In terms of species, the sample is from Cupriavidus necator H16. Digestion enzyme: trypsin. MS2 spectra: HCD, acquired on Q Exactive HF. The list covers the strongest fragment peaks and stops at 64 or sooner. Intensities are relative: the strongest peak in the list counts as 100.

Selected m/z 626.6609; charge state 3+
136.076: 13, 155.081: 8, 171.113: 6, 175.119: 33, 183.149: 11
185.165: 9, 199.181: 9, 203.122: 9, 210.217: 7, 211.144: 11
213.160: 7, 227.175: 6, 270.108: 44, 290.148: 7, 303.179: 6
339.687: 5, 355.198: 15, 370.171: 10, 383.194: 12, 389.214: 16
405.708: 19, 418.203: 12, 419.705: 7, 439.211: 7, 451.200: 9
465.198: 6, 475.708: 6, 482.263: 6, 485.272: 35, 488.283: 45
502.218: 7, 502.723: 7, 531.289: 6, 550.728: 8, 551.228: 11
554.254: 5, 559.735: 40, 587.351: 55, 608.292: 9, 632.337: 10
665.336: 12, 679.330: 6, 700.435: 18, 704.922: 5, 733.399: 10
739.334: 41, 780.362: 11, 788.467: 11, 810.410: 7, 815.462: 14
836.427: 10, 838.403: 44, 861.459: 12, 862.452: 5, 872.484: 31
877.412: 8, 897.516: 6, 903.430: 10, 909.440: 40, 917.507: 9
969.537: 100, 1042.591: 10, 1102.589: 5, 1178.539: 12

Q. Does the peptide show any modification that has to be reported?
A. No modifications to list.

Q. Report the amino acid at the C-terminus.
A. R, arginine.

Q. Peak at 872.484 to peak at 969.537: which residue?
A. Spacing 97.053 -> proline (P), residue mass 97.053.

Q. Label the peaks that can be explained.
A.
y1 +R: 175.119
y2 +D: 290.148
y3 +V: 389.214
y4 +V: 488.283
y5 +V: 587.351
y6 +I: 700.435
y7 +D: 815.462
y8 +G: 872.484
y9 +P: 969.537
y9^2: 485.272
b4: 554.254
b6 +AN: 739.334
b6^2: 370.171
b7 +V: 838.403
b7^2: 419.705
b8 +A: 909.440
b11 +PGD: 1178.539
a2: 203.122
a7: 810.410
int. PG: 155.081
int. VA: 171.113
int. IV-CO: 185.165
int. IV: 213.160
int. PGD: 270.108
int. PGDI: 383.194
int. PGDIV: 482.263

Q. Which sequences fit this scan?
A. MVWHANVAPGDIVVVDR 99%

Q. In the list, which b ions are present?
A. b4, b6, b7, b8 and b11.